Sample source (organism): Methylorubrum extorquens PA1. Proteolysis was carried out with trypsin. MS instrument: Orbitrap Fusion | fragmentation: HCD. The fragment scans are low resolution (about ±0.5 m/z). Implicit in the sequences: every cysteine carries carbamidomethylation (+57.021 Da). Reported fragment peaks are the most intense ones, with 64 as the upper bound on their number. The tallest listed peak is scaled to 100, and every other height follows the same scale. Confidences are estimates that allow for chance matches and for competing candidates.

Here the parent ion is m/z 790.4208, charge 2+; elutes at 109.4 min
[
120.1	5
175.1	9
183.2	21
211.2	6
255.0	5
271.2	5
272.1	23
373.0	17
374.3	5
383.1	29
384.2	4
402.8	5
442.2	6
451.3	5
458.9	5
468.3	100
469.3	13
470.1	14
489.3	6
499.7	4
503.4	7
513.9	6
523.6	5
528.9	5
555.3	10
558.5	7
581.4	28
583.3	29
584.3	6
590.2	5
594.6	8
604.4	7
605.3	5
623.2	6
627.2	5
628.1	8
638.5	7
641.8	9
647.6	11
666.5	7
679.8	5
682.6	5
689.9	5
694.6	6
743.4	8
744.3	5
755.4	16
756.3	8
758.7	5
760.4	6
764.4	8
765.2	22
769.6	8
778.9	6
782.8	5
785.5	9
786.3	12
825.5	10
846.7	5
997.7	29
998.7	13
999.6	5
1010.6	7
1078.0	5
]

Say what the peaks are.
m/z 468.3: y4
m/z 583.3: b5
m/z 997.7: y9
m/z 581.4: y5
m/z 272.1: y2
m/z 373.0: b3
m/z 755.4: b7
m/z 470.1: b4
m/z 469.3: y4 isotope
m/z 998.7: y9 isotope
m/z 555.3: a5
m/z 825.5: y7
m/z 175.1: y1
m/z 756.3: b7 isotope
m/z 604.4: y11^2+
m/z 442.2: a4
m/z 623.2: b6-NH3
m/z 694.6: y6
m/z 584.3: b5 isotope
m/z 120.1: immonium F
m/z 451.3: y4-NH3

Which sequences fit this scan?
[Gln->pyro-Glu]-QNFPIGDMLIPVPR [99%]

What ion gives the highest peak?
At m/z 468.3: y4, corresponding to the last 4 residues (PVPR), charge 1+.

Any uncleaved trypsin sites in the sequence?
It has none.